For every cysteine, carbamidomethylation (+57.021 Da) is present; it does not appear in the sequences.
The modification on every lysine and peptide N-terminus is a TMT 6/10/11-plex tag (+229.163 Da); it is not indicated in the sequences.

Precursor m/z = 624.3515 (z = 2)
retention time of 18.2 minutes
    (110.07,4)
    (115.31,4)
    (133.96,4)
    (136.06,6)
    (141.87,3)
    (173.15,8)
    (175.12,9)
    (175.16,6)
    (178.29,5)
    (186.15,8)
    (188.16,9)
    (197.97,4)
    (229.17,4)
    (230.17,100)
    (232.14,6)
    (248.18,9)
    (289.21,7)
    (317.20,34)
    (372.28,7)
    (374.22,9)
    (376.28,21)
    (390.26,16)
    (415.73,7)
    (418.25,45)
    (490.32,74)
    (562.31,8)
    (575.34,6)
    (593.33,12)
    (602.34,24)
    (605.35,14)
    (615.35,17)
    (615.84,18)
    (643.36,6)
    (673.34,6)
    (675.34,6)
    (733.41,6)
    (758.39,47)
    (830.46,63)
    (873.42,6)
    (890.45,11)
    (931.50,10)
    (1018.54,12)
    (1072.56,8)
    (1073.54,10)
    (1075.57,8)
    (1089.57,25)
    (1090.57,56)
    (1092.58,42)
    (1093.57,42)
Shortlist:
1. STPQDNK (99%)
Modified residues: only the fixed ones; Precursor mass error: -3.1 ppm; Explained intensity: 56%; From protein: Golgi apparatus membrane protein TVP23 homolog B (Tvp23b, Q9D8T4); Position in protein: 111-117; Taxon: Mus musculus; Precursor neutral mass: 1246.688 Da; Order not shown by the fragments: none
Marked peaks: cleaved tag (230.17) | a1 (289.21) | b1 (317.20) | y1 (376.28) | a2 (390.26) | y5²⁺ (415.73) | b2 (418.25) | y2 (490.32) | y3 (605.35) | precursor-H2O²⁺ (615.35) | precursor-NH3²⁺ (615.84) | b4 (643.36) | y4 (733.41) | b5 (758.39) | y5 (830.46) | y6 (931.50)

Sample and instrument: The study's record names Homo sapiens and Mus musculus. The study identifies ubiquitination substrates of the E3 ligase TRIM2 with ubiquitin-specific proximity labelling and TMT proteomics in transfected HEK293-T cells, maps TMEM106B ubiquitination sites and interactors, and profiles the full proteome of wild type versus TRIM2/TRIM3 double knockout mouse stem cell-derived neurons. The sample: method: TMT isobaric labelling, high pH reversed-phase fractionation, nanoLC-MS/MS DDA; fraction: fraction 7. Cleavage enzyme: trypsin. For these spectra the fragmentation method was HCD.